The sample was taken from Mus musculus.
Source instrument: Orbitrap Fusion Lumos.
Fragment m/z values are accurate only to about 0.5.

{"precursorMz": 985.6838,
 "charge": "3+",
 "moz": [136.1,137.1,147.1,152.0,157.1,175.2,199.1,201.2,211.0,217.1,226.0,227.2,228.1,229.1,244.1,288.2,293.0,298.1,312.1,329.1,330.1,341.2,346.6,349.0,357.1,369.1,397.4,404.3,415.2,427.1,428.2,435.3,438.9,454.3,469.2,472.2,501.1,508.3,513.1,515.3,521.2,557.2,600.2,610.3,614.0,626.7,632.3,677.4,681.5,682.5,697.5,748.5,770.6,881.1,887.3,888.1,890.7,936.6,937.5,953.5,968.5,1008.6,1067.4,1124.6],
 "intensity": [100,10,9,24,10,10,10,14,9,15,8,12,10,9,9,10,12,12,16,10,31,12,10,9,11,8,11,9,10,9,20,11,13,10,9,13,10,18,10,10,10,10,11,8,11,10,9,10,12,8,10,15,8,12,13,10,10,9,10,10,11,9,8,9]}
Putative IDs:
- VQEAQDS(+79.97)DS(+79.97)DT(+79.97)EGGATGGEAEMDFLR: speculative
- VQEAQDS(+79.97)DS(+79.97)DTEGGAT(+79.97)GGEAEMDFLR: speculative
- VQEAQDS(+79.97)DSDT(+79.97)EGGAT(+79.97)GGEAEMDFLR: speculative
- VQEAQDSDS(+79.97)DT(+79.97)EGGAT(+79.97)GGEAEMDFLR: speculative
The peaks do not settle the modification site.
Protein: NAD-dependent protein deacetylase sirtuin-2 (Sirt2, Q8VDQ8)
Position in protein: 17-42
Observed mass: 2954.030 Da
Fragment assignments, assuming the first: 428.2 b4, 681.5 y5, 435.3 y3, 357.1 b3, 157.1 y1-H2O, 175.2 y1, 677.4 y13++, 329.1 a3, 288.2 y2, 1124.6 y10, 211.0 b2-NH3, 1067.4 y9, 770.6 y15++